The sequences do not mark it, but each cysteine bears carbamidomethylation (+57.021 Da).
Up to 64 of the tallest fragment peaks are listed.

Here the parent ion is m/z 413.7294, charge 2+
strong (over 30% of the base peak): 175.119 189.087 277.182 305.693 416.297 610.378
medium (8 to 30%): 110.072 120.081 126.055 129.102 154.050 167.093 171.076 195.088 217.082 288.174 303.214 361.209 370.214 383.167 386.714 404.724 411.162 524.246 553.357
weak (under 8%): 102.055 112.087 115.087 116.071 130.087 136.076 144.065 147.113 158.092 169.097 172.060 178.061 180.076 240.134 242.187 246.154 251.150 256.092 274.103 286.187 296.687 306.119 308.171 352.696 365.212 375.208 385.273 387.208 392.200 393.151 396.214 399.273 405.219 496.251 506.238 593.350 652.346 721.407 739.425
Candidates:
  SEGHLKR: high
Modifications: none | Monoisotopic mass: 825.4457 Da | Mass error: -1.8 ppm | Matched intensity: 81% | Bonds covered: 6 of 6 | Taxon: Mus musculus
Interpreted peaks: 102.06: Imm-E, 110.07: Imm-H, 112.09: Imm-R-17, 158.09: y(1)-17, 167.09: internal GH-28, 175.12: y(1), 189.09: a(2), 195.09: internal GH, 217.08: b(2), 242.19: internal LK, 251.15: internal HL, 256.09: b(3)-18, 274.10: b(3), 277.18: y(4)(2+), 286.19: y(2)-17, 303.21: y(2), 305.69: y(5)(2+), 308.17: internal GHL, 361.21: y(6)-18(2+), 370.21: y(6)(2+), 383.17: a(4), 393.15: b(4)-18, 399.27: y(3)-17, 404.72: precursor-18(2+), 405.22: precursor-17(2+), 411.16: b(4), 416.30: y(3), 496.25: a(5), 506.24: b(5)-18, 524.25: b(5), 553.36: y(4), 593.35: y(5)-17, 610.38: y(5), 652.35: b(6), 721.41: y(6)-18, 739.43: y(6)

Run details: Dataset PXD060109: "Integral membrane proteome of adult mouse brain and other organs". The sample derives from Mus musculus. Experimental condition: genotype: wild type; material: forebrain; extract: integral membrane fraction (carbonate-extracted); time: adult. Proteins were proteolysed with trypsin.